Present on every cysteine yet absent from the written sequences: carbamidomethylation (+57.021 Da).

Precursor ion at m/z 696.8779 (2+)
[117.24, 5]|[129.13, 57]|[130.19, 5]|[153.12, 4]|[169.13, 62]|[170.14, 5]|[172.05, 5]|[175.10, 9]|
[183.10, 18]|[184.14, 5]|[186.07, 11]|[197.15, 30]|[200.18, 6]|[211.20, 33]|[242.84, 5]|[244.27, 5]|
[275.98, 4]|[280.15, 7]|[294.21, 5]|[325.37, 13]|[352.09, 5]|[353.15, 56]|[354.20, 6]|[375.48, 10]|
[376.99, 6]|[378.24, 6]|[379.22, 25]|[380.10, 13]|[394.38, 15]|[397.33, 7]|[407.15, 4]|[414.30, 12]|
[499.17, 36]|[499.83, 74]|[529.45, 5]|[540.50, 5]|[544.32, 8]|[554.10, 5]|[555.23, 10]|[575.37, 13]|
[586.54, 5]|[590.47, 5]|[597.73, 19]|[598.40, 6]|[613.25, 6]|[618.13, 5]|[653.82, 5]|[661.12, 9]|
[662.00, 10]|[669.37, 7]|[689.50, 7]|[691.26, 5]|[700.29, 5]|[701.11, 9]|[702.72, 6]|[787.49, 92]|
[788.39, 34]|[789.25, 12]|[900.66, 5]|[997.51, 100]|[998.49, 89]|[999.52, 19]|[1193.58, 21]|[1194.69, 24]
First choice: AKPVPIPDAEAER
Confidence in the match: high
Alternatives: none in contention
Elemental formula: C61H101N17O20; Theoretical neutral mass: 1391.7409 Da; Precursor mass error: +0.3 ppm; Bond coverage: 7 of 12; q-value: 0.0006; Precursor neutral mass: 1391.741 Da; Residues the ladder does not order: A1-K2, P3-V4, P7-D8, A9-E10, A11-E12
Annotated peaks: y1 (175.10); y3 (375.48); y5 (575.37); y7 (787.49); y7++ (394.38); y8 (900.66); y9 (997.51); y9++ (499.17); y11 (1193.58); y11++ (597.73); b2 (200.18); b2-NH3 (183.10); b3-NH3 (280.15); b4-H2O (378.24); b4-NH3 (379.22); a2 (172.05); y7 13C (788.39)

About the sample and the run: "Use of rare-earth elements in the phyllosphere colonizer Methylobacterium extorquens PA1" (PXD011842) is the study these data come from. Species: Methylorubrum extorquens PA1. The sample: strain: PA1; material: bacterial cells. Enzymatic digestion was performed using trypsin. The mass spectrometer used was Orbitrap Fusion, with HCD as the fragmentation method. Expect fragment mass errors of up to 0.5 m/z.